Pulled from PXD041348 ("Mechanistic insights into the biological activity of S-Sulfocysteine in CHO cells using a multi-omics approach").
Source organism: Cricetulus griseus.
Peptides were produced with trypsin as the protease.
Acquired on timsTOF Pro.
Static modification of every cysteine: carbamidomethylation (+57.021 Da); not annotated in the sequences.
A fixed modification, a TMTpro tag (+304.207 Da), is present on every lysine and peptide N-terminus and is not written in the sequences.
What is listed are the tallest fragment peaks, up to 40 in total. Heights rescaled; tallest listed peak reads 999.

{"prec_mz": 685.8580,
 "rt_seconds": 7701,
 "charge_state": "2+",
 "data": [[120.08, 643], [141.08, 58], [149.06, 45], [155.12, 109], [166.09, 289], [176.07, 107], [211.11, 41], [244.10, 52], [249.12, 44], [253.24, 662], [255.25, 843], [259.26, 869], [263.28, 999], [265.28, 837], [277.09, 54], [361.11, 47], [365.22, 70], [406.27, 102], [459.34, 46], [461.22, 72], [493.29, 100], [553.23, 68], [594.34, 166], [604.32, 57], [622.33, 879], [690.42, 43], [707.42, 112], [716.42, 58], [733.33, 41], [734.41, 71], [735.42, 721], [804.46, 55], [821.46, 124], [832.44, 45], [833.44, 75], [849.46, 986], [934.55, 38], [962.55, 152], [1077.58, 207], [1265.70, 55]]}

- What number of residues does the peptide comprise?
  Peptide length = 9 residues.

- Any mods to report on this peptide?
  None to report.

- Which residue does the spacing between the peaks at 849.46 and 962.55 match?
  Measured gap 113.09 versus residue mass 113.08: a match to leucine or isoleucine (L/I).

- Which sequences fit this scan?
  TSELNLDQF
Assignment confidence: 99%
Other possibilities: none

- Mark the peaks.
  120.08 (immonium F) | 166.09 (y1) | 406.27 (b1) | 493.29 (b2) | 594.34 (a3) | 604.32 (b3-H2O) | 622.33 (b3) | 707.42 (a4) | 735.42 (b4) | 832.44 (b5-NH3) | 849.46 (b5) | 934.55 (a6) | 962.55 (b6) | 1077.58 (b7)

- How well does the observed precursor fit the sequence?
  The calculated m/z is 685.8598, so the error is -2.6 ppm.